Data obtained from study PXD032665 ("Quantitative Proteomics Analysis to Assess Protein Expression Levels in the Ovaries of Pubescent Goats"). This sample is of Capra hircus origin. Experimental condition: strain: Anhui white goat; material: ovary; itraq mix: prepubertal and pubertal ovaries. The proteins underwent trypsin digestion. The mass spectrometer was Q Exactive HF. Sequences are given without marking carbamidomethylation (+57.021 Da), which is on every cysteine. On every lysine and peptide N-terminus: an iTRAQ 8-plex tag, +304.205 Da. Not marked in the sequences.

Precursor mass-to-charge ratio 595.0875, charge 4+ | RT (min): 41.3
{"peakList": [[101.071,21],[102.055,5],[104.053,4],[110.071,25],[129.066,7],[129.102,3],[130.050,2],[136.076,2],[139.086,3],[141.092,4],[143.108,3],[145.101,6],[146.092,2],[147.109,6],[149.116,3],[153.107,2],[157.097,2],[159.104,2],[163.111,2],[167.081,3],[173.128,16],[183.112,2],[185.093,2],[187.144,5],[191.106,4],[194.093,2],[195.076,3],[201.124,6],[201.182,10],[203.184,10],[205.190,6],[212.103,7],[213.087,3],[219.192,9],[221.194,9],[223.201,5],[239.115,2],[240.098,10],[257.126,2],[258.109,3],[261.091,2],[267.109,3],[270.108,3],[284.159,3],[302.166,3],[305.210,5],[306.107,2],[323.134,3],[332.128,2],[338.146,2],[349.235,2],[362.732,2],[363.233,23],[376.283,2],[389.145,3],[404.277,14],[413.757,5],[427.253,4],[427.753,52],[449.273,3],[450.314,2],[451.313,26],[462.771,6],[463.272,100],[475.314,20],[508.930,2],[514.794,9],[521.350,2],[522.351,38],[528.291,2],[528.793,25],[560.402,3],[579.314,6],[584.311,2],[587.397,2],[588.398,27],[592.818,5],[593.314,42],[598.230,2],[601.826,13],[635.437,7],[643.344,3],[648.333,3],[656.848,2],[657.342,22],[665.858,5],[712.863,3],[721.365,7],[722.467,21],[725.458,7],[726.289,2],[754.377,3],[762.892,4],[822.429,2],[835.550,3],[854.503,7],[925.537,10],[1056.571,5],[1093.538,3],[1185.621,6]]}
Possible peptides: {"VAIHEAMEQQTISIAK": 0.99}
Error: -3.7 ppm
Bonds covered: 15 of 15
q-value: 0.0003
What each peak is:
101.071 imm(Q)
102.055 imm(E)
104.053 imm(M)
110.071 imm(H)
173.128 int IS-CO
183.112 int IS-H2O
201.124 int IS
239.115 int HE-CO
240.098 int EQ-H2O
257.126 int QQ
258.109 int EQ
261.091 int ME
267.109 int HE
305.210 tag ion
332.128 int EAM
338.146 int HEA
363.233 b4 2+
376.283 a1
389.145 int MEQ
404.277 b1
427.753 b5 2+
451.313 y1
463.272 b6 2+
475.314 b2
522.351 y2
528.793 b7 2+
560.402 a3
584.311 b8-H2O 2+
588.398 b3
593.314 b8 2+
635.437 y3
648.333 b9-H2O 2+
657.342 b9 2+
712.863 b10-NH3 2+
721.365 b10 2+
722.467 y4
725.458 b4
762.892 b11-H2O 2+
835.550 y5
854.503 b5
925.537 b6
1056.571 b7
1185.621 b8